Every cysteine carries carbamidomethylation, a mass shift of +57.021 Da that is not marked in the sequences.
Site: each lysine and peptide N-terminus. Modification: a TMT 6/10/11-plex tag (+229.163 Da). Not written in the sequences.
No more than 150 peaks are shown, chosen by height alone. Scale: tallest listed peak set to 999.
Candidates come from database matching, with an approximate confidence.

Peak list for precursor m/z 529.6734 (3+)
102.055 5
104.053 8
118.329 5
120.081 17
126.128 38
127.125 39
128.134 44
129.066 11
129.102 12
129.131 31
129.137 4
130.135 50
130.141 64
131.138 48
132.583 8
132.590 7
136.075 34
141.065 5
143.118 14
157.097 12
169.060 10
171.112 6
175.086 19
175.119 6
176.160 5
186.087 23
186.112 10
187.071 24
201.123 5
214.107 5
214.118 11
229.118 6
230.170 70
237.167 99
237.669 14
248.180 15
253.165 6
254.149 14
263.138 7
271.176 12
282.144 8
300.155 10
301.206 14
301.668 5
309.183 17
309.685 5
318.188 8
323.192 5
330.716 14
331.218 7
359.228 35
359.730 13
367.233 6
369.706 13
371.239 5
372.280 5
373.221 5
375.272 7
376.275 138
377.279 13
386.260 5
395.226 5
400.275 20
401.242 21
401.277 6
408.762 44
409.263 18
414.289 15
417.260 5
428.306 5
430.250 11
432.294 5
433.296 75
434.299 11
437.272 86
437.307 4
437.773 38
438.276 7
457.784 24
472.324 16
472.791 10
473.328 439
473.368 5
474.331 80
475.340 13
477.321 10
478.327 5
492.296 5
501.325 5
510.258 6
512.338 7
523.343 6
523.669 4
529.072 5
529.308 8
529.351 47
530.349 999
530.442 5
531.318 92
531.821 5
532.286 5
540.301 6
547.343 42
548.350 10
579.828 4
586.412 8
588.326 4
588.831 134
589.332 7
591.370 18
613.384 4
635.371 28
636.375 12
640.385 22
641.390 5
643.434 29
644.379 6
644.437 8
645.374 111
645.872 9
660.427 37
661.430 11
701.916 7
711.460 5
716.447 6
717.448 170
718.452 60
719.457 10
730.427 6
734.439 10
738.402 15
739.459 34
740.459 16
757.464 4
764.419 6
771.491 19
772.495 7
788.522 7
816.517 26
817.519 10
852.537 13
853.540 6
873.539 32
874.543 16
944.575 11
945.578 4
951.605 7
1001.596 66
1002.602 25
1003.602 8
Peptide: AVFLGVGAGLPK (firm)
Elemental formula: C70[13C]8H129N15[15N]2O17
Calculated monoisotopic mass: 1585.9961 Da
Mass error: +1.4 ppm
Backbone bonds with an ion: 11 of 11
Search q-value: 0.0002
Organism: Oceanidesulfovibrio marinus
Neutral mass: 1585.998 Da
Order not fixed by the main ion series: none
Annotation: y1 at 376.275, y2 at 473.328, y2^2+ at 237.167, y3 at 586.412, y4 at 643.434, y6 at 771.491, b1 at 301.206, b2 at 400.275, b3 at 547.343, b4 at 660.427, b5 at 717.448, b6 at 816.517, b7 at 873.539, b8 at 944.575, b9 at 1001.596, a2 at 372.280, a6 at 788.522, precursor-18^3+ at 523.669, internal GA at 129.066, internal GV-28 at 129.102, internal LG-28 at 143.118, internal GV at 157.097, internal LG at 171.112, internal GAG at 186.087, internal GVG at 214.118, imm F at 120.081, cleaved tag at 230.170, reporter ion at 126.128, reporter ion at 127.125, reporter ion at 128.134, reporter ion at 129.131, reporter ion at 129.137, reporter ion at 130.135, reporter ion at 130.141, reporter ion at 131.138, y2^2+ isotope at 237.669, y1 isotope at 377.279, b2 isotope at 401.277, y2 isotope at 474.331, b3 isotope at 548.350, y4 isotope at 644.437, b4 isotope at 661.430, b5 isotope at 718.452, b5 2nd isotope at 719.457, y6 isotope at 772.495, b6 isotope at 817.519, b7 isotope at 874.543, b8 isotope at 945.578, b9 isotope at 1002.602, b9 2nd isotope at 1003.602

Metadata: The sample was taken from Oceanidesulfovibrio marinus. Enzyme: trypsin. The measurements used Q Exactive Plus as the mass spectrometer and HCD for fragmentation.